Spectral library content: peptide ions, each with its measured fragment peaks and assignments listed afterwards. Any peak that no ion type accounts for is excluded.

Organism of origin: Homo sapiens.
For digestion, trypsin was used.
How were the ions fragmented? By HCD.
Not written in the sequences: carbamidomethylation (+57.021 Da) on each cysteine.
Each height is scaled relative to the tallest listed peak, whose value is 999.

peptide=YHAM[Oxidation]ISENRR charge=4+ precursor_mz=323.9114
• 644.316 — 24 "y5-17",
• 557.280 — 47 "y4-17",
• 519.204 — 101 "b4",
• 455.206 — 25 "b4-64",
• 428.238 — 103 "y3-17",
• 387.716 — 312 "y6^2",
• 378.712 — 25 "y6-18^2",
• 377.191 — 51 "y9^3",
• 372.167 — 288 "b3",
• 331.174 — 999 "y5^2",
• 322.170 — 20 "y5-18^2",
• 308.163 — 135 "precursor-64^4 iso1",
• 307.913 — 223 "precursor-64^4",
• 301.131 — 280 "b2",
• 287.659 — 131 "y4^2",
• 278.653 — 23 "y4-18^2",
• 273.137 — 19 "a2",
• 260.106 — 20 "b4^2",
• 223.136 — 295 "y3^2",
• 209.105 — 23 "internal-HA",
• 175.121 — 94 "y1",
• 136.077 — 363 "immonium Y",
• 112.088 — 19 "immonium R-17",
• 110.072 — 118 "immonium H"
Match confidence: 0.99

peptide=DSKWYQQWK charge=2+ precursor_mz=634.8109
• 1066.543 — 46 "y7",
• 938.457 — 881 "y6",
• 936.424 — 45 "b7",
• 921.425 — 55 "y6-17",
• 808.368 — 31 "b6",
• 752.377 — 615 "y5",
• 735.354 — 36 "y5-17",
• 680.307 — 46 "b5",
• 652.317 — 32 "a5",
• 626.300 — 135 "precursor-17^2",
• 625.805 — 97 "precursor-18^2",
• 606.271 — 83 "internal-WYQQ",
• 589.318 — 147 "y4",
• 577.296 — 265 "y8^2",
• 572.288 — 115 "y4-17",
• 571.300 — 48 "y4-18",
• 568.783 — 17 "y8-17^2",
• 533.781 — 243 "y7^2",
• 525.268 — 47 "y7-17^2",
• 517.244 — 166 "b4",
• 499.234 — 92 "b4-18",
• 489.251 — 51 "a4",
• 478.213 — 31 "internal-WYQ",
• 461.255 — 120 "y3",
• 444.228 — 87 "y3-17",
• 420.193 — 56 "internal-YQQ",
• 402.216 — 33 "internal-SKW",
• 350.150 — 29 "internal-WY",
• 333.194 — 240 "y2",
• 331.163 — 82 "b3",
• 322.157 — 38 "internal-WY-28",
• 315.184 — 29 "y2-18",
• 315.146 — 29 "internal-QW",
• 313.153 — 144 "b3-18",
• 292.130 — 35 "internal-YQ",
• 257.126 — 18 "internal-QQ",
• 216.135 — 135 "internal-SK",
• 203.067 — 25 "b2",
• 198.125 — 39 "internal-SK-18",
• 175.072 — 47 "a2",
• 159.093 — 228 "immonium W",
• 147.114 — 179 "y1",
• 136.077 — 23 "immonium Y",
• 130.087 — 86 "y1-17",
• 129.103 — 999 "y1-18"
Match confidence: 0.99

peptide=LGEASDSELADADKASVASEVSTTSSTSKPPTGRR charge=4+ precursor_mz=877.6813
• 1303.644 — 635 "y26^2",
• 1268.133 — 459 "y25^2",
• 1210.618 — 328 "y24^2",
• 1175.609 — 537 "y23^2 iso1",
• 1175.106 — 322 "y23^2",
• 1132.204 — 384 "y34^3",
• 1117.588 — 386 "y22^2",
• 1070.525 — 839 "y32^3 iso1",
• 1070.196 — 280 "y32^3",
• 1053.540 — 570 "y21^2",
• 1046.846 — 999 "y31^3 iso1",
• 1046.508 — 364 "y31^3",
• 1044.544 — 152 "y21-18^2",
• 1018.023 — 508 "y20^2",
• 1017.503 — 370 "y30^3",
• 979.157 — 173 "y29^3",
• 974.513 — 212 "y19^2",
• 924.973 — 775 "y18^2",
• 907.138 — 305 "y27^3",
• 889.452 — 654 "y17^2",
• 869.442 — 197 "y26^3",
• 781.416 — 343 "y15^2",
• 732.385 — 221 "y14^2 iso1",
• 731.882 — 183 "y14^2",
• 683.393 — 184 "y6",
• 637.842 — 155 "y12^2",
• 419.141 — 157 "internal-SDSE",
• 406.247 — 135 "y7^2",
• 371.192 — 196 "b4",
• 332.107 — 153 "internal-DSE",
• 300.155 — 614 "b3",
• 258.109 — 389 "internal-GEA",
• 201.087 — 142 "internal-EA",
• 187.071 — 256 "internal-GE",
• 175.119 — 227 "y1",
• 171.113 — 669 "b2",
• 159.076 — 143 "internal-AS",
• 143.118 — 160 "a2"
Match confidence: 0.99